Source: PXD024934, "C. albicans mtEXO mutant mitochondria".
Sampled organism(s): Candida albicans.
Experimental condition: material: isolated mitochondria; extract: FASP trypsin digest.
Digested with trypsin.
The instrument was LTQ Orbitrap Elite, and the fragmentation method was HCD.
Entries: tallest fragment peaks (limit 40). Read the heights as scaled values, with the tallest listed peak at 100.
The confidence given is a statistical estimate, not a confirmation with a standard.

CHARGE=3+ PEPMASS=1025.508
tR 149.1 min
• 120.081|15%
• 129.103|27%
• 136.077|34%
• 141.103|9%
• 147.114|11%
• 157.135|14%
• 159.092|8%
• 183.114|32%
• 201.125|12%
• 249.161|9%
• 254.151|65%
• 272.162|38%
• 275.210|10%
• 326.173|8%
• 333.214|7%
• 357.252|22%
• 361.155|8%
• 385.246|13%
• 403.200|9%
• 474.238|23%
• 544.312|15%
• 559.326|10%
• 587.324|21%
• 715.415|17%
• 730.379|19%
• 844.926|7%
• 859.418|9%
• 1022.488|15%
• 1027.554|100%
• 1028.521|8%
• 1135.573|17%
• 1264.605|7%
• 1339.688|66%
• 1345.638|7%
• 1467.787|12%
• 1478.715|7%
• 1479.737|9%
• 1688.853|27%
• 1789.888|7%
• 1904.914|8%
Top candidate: LSAIYGGTYMLDTPIDEVLYEGEGPDKK
Certainty: confident
Other contenders: -
Molecular formula: C138H212N30O47S
Intensity explained: 56%
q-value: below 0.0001
Source protein: Rab GDP dissociation inhibitor (GDI1, A0A1D8PFX8)
Protein's organism: Candida albicans
Precursor neutral mass: 3073.502 Da
Peak labels: 254.151 = b(3)-H2O; 272.162 = b(3); 136.077 = imm(Y); 183.114 = b(2)-H2O; 129.103 = y(1)-H2O; 1688.853 = y(15); 357.252 = a(4); 587.324 = b(6)-H2O; 730.379 = y(7); 1135.573 = y(10); 1022.488 = y(9); 544.312 = y(5); 385.246 = b(4); 201.125 = b(2); 147.114 = y(1); 275.210 = y(2); 859.418 = y(8); 1904.914 = y(17); 326.173 = internal PID; 844.926 = y(15)++; 1789.888 = y(16); 1345.638 = y(24)++; 1478.715 = y(13)